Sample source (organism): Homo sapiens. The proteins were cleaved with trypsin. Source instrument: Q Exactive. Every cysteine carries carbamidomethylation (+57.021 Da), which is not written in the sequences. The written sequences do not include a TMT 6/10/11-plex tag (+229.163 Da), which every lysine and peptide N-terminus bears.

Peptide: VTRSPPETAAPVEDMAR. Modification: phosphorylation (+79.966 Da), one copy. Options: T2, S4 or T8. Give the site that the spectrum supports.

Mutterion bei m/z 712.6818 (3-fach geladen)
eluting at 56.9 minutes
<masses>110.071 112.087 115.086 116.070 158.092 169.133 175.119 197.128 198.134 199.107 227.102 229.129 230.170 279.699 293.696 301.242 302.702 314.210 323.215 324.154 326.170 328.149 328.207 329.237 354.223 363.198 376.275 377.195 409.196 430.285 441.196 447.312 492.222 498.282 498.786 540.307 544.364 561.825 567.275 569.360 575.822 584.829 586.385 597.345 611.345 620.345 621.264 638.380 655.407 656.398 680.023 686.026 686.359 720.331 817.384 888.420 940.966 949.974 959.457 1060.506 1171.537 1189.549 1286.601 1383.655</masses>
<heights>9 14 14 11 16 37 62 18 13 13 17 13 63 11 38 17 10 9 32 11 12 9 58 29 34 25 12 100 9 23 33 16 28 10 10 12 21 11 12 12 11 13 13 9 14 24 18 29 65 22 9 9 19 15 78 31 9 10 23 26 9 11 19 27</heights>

S4 bears the modification, and the peptide is VTRS[Phospho]PPETAAPVEDMAR. What is seen for b3^2 at 293.696, b2 at 430.285 and b3 at 586.385 fits S4 and does not fit T2. For y10 at 1060.506, y12 at 1286.601 and y13 at 1383.655, S4 gives a match and placement on T8 gives none.

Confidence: 0.99
Fragment ions: immonium R-NH3 (112.09), y1-NH3 (158.09), internal-PV-CO (169.13), y1 (175.12), internal-PV (197.13), internal-PE-CO (199.11), internal-PE (227.10), y2-NH3 (229.13), tag ion (230.17), b3^2 (293.70), a1 (301.24), internal-PPE (324.15), internal-PVE (326.17), internal-PET (328.15), b4-H3PO4^2 (328.21), b1 (329.24), y3 (377.20), y7^2 (409.20), b2 (430.29), internal-PVED (441.20), y4 (492.22), b8-H3PO4^2 (540.31), internal-PPETAA (567.28), b3-NH3 (569.36), b9-H3PO4^2 (575.82), b3 (586.39), b10-H3PO4^2 (611.35), y5 (621.26), b4-H3PO4 (655.41), p-H3PO4^3 (680.02), y6 (720.33), y7 (817.38), y8 (888.42), y9 (959.46), y10 (1060.51), y11-H2O (1171.54), y11 (1189.55), y12 (1286.60), y13 (1383.66)